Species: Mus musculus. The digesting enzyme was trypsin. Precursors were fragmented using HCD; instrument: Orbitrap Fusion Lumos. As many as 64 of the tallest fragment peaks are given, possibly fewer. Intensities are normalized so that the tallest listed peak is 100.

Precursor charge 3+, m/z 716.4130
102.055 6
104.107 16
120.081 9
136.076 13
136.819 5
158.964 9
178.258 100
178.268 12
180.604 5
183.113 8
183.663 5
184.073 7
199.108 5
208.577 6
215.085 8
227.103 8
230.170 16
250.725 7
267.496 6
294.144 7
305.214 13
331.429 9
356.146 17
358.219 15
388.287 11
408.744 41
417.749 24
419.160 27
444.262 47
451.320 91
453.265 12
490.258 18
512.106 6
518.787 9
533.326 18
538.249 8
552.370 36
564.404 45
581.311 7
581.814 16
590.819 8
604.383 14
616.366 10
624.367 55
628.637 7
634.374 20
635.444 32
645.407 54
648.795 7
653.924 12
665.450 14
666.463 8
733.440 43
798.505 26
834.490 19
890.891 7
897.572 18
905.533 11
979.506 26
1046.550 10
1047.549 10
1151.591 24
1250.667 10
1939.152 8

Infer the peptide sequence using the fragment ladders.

The precursor sits at m/z 716.4130 with charge 3+, so the neutral mass is 2146.217 Da.

Start at 19.018 (water plus a proton) and follow the y series from the C-terminus:
y1 451.320: +432.302 = K(+304.21)
y2 564.404: +113.084 = L/I
y3 635.444: +71.040 = A
y4 798.505: +163.061 = Y
y5 897.572: +99.067 = V
Interval from the last y ion to the full peptide (MH+): 1249.65 = a gap that this step does not resolve

The b-ion series, read from the N-terminus, with a start of 1.007 (one proton):
b ion 533.326: +532.319 = possibly D + L/I, or E + V, or M + P, after taking off the terminal +304.21
b ion 634.374: +101.048 = T
b ion 733.440: +99.066 = V
b ion 834.490: +101.050 = T
b ion 905.533: +71.043 = A
b ion 1151.591: +246.058 = possibly D + M
b ion 1250.667: +99.076 = V

So far the sequence reads [532.319 Da]TVTA[246.058 Da]VVYALK(+304.21), with masses in place of the unread parts. I and L are not distinguished.

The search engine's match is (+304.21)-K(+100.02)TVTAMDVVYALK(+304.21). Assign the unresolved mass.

532.319 = (+304.21)-K(+100.02) (calculated 532.318)
246.058 = MD (calculated 246.067)
The whole peptide comes to 2146.220 Da, against 2146.217 measured.

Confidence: 0.90
What each peak is:
imm. Y	136.076
intact tag	305.214
b3-H2O++	358.219
b4-H2O++	408.744
b4++	417.749
int TAMD	419.160
b5-H2O++	444.262
y1	451.320
b5++	453.265
b6++	518.787
b1	533.326
y2	564.404
b2-H2O	616.366
b2	634.374
y3	635.444
b3	733.440
y4	798.505
b4	834.490
y5	897.572
b5	905.533
b7	1151.591
b8	1250.667